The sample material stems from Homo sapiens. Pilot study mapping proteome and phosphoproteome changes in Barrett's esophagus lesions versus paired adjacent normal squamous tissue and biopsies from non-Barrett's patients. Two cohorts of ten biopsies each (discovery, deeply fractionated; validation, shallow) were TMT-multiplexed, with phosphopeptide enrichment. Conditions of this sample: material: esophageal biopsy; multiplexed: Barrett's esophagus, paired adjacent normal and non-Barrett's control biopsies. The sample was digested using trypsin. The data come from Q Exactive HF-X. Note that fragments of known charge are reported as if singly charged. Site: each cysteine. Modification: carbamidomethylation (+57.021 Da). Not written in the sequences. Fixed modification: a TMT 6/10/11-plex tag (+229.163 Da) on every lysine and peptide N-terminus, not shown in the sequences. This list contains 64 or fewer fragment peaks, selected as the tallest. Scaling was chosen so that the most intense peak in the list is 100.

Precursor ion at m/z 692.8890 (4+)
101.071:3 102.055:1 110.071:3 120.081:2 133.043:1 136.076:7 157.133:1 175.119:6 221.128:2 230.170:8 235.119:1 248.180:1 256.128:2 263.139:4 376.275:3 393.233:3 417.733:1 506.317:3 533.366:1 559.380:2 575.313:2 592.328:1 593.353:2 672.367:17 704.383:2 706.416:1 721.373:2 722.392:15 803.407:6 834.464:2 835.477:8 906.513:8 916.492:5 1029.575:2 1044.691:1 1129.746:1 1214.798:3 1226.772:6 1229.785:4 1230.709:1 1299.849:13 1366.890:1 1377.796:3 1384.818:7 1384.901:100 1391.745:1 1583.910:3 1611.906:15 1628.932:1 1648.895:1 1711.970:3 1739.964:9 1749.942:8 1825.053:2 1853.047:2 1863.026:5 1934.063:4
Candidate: YISELAITTRPHQIIMPSAIER
Posterior probability: 99%
Mass error: +0.4 ppm
Bonds covered: 16 of 21
Organism: Homo sapiens
Order not fixed by the main ion series: T9-R10, P11-H12, S18-E21
Assigned peaks:
m/z 101.07: imm(Q)
m/z 102.06: imm(E)
m/z 110.07: imm(H)
m/z 136.08: imm(Y)
m/z 175.12: y1
m/z 230.17: whole tag
m/z 235.12: internal-PH
m/z 256.13: internal-PSA
m/z 393.23: b1
m/z 506.32: b2
m/z 575.31: y5
m/z 593.35: b3
m/z 672.37: y6
m/z 704.38: b4-18
m/z 722.39: b4
m/z 803.41: y7
m/z 835.48: b5
m/z 906.51: b6
m/z 916.49: y8
m/z 1029.58: y9
m/z 1377.80: b10
m/z 1391.75: y12
m/z 1583.91: a12
m/z 1611.91: b12
m/z 1648.90: y14
m/z 1711.97: a13
m/z 1739.96: b13
m/z 1749.94: y15
m/z 1825.05: a14
m/z 1853.05: b14
m/z 1863.03: y16
m/z 1934.06: y17